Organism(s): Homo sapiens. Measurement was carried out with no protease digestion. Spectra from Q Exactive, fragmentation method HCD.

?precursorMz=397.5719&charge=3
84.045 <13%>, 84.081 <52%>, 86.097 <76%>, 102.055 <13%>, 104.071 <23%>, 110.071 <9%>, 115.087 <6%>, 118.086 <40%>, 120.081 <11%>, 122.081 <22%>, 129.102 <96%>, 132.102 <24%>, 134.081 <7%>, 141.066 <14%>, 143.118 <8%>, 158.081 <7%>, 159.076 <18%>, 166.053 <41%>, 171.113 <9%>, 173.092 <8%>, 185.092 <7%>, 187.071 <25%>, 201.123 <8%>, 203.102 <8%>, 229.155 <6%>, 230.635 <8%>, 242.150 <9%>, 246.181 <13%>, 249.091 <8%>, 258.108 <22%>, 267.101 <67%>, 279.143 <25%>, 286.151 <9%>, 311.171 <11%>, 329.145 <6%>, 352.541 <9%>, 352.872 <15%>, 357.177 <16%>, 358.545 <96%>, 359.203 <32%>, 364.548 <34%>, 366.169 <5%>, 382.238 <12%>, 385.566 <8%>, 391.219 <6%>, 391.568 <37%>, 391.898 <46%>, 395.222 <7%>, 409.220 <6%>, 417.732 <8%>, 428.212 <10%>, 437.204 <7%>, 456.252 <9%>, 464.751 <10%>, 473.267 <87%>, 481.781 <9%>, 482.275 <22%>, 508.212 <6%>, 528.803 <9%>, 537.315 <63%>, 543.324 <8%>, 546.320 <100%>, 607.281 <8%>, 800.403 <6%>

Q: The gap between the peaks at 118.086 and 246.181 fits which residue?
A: The spacing of 128.095 matches lysine (K), whose residue mass is 128.095.

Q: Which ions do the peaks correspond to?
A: 118.086 y1+ +V | 246.181 y2+ +K | 286.151 b2+ +RE | 279.143 b4++ +RD | 409.220 b6++ +FL | 473.267 b7++ +K | 537.315 b8++ +K | 229.155 y2-NH3+ | 800.403 b6-NH3+ | 464.751 b7-NH3++ | 528.803 b8-NH3++ | 391.568 p-H2O+++ | 391.898 p-NH3+++ | 84.045 immonium E-H2O | 84.081 immonium K-NH3 | 86.097 immonium L/I | 102.055 immonium E | 120.081 immonium F

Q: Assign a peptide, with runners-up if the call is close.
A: RERDFLKKV
Confidence in the match: 0.99

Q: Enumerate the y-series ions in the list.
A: y1 and y2.

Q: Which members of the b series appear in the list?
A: b2, b4, b6, b7 and b8.

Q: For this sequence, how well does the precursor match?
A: From the calculated m/z, 397.5717, an error of +0.6 ppm follows.

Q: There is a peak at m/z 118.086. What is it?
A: That's y1+ at m/z 118.086, in other words the last residue (V), charge 1+.